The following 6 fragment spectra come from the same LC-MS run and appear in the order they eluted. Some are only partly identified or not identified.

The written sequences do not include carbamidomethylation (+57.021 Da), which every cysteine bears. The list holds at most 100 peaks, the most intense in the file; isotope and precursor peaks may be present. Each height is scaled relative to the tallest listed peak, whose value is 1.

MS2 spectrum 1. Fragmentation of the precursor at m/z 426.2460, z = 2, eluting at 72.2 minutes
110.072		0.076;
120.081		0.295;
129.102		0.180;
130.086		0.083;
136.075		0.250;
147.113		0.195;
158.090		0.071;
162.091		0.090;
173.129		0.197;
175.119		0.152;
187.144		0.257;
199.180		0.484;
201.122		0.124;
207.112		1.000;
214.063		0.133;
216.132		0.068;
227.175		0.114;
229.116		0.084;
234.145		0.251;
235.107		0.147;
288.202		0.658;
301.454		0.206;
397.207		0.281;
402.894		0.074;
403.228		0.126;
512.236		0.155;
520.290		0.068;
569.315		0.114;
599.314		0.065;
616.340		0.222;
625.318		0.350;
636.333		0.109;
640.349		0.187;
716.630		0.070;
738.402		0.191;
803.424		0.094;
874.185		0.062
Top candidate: ILLDYSK (near certain, 99%)
Formula: C40H66N8O12; Measured neutral mass: 850.477 Da
Annotation: 147.113 is y1; 234.145 is y2; 397.207 is y3; 512.236 is y4; 625.318 is y5; 738.402 is y6; 227.175 is b2; 129.102 is y1-H2O; 130.086 is y1-NH3; 216.132 is y2-H2O; 199.180 is a2; 136.075 is immonium Y

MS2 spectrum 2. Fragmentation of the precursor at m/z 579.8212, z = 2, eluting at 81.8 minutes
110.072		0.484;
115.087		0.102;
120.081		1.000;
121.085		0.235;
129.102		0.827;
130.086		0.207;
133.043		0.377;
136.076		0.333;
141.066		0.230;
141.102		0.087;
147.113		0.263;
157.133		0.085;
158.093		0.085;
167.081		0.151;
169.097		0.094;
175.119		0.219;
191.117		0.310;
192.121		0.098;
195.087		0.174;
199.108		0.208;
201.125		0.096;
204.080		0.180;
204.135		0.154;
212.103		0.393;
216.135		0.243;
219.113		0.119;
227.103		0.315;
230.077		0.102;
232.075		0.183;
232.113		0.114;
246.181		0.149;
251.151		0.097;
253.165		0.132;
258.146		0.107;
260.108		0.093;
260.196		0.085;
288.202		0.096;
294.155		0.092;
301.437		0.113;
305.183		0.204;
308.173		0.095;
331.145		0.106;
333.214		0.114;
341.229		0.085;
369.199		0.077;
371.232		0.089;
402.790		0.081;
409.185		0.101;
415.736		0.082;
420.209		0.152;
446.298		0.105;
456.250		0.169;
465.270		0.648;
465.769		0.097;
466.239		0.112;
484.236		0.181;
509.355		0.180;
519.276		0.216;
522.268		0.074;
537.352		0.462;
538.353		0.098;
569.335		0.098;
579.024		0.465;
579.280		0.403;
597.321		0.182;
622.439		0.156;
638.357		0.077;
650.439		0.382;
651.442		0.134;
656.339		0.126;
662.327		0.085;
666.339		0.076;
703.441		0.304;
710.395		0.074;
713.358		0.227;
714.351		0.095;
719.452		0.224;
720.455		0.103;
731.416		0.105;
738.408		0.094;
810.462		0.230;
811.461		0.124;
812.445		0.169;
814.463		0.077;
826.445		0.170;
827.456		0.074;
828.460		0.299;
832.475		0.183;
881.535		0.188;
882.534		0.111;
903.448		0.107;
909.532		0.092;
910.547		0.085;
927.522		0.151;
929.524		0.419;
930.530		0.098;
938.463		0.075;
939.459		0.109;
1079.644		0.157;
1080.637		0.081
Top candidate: ASAPESGLLSKV (near certain, 99%)
Formula: C50H87N13O18; Measured neutral mass: 1157.628 Da
Annotation: 246.181 is y2; 333.214 is y3; 446.298 is y4; 703.441 is y7; 832.475 is y8; 929.524 is y9; 465.270 is y9²⁺; 713.358 is b8; 826.445 is b9; 814.463 is y8-H2O; 141.066 is b2-H2O; 212.103 is b3-H2O; 465.769 is y9²⁺+i; 827.456 is b9+i; 930.530 is y9+i
Further peaks fit a co-eluting peptide: LRAPVICVLGHVDTGK/3 at m/z 579.00, with 147.113 is y1; 204.135 is y2; 305.183 is y3; 341.229 is b3; 420.209 is y4; 519.276 is y5; 537.352 is b5; 650.439 is b6; 656.339 is y6; 810.462 is b7; 909.532 is b8; 1079.644 is b10

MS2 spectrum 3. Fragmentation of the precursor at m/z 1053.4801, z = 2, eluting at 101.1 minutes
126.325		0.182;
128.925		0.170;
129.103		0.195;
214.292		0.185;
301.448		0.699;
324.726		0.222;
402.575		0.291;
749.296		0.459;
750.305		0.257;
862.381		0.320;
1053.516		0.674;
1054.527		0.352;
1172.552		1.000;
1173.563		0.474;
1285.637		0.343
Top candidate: TTGQCLCLPNVIGQNCDR (toss-up, 60%) / other (toss-up, 40%)
Measured neutral mass: 2104.946 Da
Annotation: 749.296 is y6; 862.381 is y7; 1172.552 is y10; 1285.637 is y11; 750.305 is y6+i; 1173.563 is y10+i

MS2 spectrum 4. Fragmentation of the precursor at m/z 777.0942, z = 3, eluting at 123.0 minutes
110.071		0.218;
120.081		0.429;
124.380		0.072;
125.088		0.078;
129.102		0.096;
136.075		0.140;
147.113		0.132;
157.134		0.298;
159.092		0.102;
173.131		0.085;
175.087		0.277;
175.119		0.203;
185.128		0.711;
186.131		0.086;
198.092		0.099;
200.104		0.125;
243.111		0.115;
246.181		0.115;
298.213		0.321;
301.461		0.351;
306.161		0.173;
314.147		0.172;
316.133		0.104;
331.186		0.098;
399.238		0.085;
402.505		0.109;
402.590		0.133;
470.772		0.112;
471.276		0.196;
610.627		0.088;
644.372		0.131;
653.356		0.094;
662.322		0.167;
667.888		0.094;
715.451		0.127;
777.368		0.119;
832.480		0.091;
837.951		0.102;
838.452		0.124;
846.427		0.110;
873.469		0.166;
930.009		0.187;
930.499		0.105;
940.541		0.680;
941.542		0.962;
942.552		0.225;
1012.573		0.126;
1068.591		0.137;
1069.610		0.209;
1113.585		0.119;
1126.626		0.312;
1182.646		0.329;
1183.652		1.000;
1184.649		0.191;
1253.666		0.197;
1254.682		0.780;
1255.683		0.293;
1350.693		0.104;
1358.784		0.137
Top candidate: AAQSLLACGVALGVLRPNYEVK (very likely, 90%)
Formula: C103H173N29O30S; Measured neutral mass: 2328.261 Da
Annotation: 147.113 is y1; 246.181 is y2; 644.372 is y11²⁺; 1358.784 is y12; 837.951 is y15²⁺; 873.469 is y16²⁺; 930.009 is y17²⁺; 129.102 is y1-H2O; 136.075 is immonium Y; 838.452 is y15²⁺+i

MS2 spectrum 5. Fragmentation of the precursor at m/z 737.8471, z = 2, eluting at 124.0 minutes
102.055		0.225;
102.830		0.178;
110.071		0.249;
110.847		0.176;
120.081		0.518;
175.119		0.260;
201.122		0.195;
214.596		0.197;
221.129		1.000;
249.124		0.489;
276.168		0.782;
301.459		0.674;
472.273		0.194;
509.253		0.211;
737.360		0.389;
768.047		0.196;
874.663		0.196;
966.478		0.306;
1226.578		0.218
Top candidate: TFEMSEFIVDTR (very likely, 90%)
Formula: C65H99N15O22S; Measured neutral mass: 1473.680 Da
Annotation: 175.119 is y1; 276.168 is y2; 966.478 is y8; 1226.578 is y10; 249.124 is b2; 221.129 is a2; 102.055 is immonium E; 120.081 is immonium F

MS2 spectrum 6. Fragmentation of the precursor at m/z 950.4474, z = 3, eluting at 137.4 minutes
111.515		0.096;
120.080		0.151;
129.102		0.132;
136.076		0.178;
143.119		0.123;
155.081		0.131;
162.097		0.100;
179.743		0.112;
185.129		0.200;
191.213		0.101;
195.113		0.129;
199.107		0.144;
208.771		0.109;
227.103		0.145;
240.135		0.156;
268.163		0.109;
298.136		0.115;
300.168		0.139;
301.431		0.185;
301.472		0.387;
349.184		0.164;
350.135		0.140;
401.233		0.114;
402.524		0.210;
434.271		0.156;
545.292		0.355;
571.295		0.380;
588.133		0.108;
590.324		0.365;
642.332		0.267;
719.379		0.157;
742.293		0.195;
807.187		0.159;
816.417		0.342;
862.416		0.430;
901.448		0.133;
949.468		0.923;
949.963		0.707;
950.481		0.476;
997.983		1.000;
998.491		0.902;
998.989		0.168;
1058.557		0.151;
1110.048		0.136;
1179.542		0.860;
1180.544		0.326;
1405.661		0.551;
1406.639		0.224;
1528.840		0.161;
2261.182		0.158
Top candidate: GGMDYAFIPPPGLQPEPGYGYAPNQGR (very likely, 90%)
Formula: C130H185N33O38S; Measured neutral mass: 2848.320 Da
Annotation: 571.295 is y5; 642.332 is y6; 862.416 is y8; 1179.542 is y11; 1405.661 is y13; 997.983 is y19²⁺; 742.293 is b7; 155.081 is int PG; 195.113 is int PP; 199.107 is int PE-CO; 227.103 is int PE; 350.135 is int DYA; 120.080 is immonium F; 136.076 is immonium Y; 998.491 is y19²⁺+i; 998.989 is y19²⁺+2i; 1180.544 is y11+i

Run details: The sample analysed here came from Sus scrofa domesticus. The enzyme used for digestion was trypsin. MS/MS on Q Exactive HF, fragmentation by HCD.